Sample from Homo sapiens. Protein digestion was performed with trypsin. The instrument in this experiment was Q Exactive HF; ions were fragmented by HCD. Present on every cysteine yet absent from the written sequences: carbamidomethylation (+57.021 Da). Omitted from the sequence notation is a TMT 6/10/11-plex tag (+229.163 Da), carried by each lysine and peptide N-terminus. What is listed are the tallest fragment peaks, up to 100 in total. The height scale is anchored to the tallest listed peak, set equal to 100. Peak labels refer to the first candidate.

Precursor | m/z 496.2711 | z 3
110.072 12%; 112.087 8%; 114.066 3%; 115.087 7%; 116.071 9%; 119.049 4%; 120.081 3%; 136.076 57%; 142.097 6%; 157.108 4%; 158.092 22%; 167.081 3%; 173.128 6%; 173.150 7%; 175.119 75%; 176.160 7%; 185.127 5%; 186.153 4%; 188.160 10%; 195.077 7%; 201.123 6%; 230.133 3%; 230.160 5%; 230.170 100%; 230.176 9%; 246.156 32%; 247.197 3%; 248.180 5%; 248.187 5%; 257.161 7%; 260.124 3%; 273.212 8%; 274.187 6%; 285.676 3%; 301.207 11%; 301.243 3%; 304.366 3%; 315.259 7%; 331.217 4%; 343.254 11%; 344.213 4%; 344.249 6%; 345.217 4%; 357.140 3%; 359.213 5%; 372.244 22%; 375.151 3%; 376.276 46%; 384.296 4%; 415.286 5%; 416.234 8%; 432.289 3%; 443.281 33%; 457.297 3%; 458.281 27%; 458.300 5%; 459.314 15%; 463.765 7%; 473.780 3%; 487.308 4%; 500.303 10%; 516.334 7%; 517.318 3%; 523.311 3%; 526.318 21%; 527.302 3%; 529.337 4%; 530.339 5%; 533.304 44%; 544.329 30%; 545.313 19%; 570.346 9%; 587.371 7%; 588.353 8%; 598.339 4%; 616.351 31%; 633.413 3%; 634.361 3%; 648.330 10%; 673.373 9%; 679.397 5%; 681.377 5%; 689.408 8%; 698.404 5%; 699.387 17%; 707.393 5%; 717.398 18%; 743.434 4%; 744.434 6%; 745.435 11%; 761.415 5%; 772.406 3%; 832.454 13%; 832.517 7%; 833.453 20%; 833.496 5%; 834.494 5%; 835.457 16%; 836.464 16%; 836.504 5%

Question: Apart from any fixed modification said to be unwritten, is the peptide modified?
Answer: Yes - oxidation on M8.

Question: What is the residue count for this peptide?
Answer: 9 residues in total.

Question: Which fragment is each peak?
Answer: 136.08 is imm Y, 230.17 is intact tag, 273.21 is a(1), 301.21 is b(1), 344.25 is a(2), 372.24 is b(2), 376.28 is y(1), 415.29 is a(3), 443.28 is b(3), 459.31 is y(2)-CH4SO, 516.33 is a(4), 523.31 is y(2), 526.32 is b(4)-H2O, 544.33 is b(4), 587.37 is y(3)-CH4SO, 679.40 is a(5), 707.39 is b(5)

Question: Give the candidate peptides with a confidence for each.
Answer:
  AAATYEQM(ox)K - 99%

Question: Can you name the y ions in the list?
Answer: y1 and y2.

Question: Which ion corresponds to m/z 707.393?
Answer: The peak at m/z 707.393 is b(5): the first 5 residues (AAATY), charge 1+.

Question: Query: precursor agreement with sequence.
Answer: The theoretical value, m/z 496.2707, yields a relative error of +0.8 ppm.

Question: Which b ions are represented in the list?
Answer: b1, b2, b3, b4 and b5.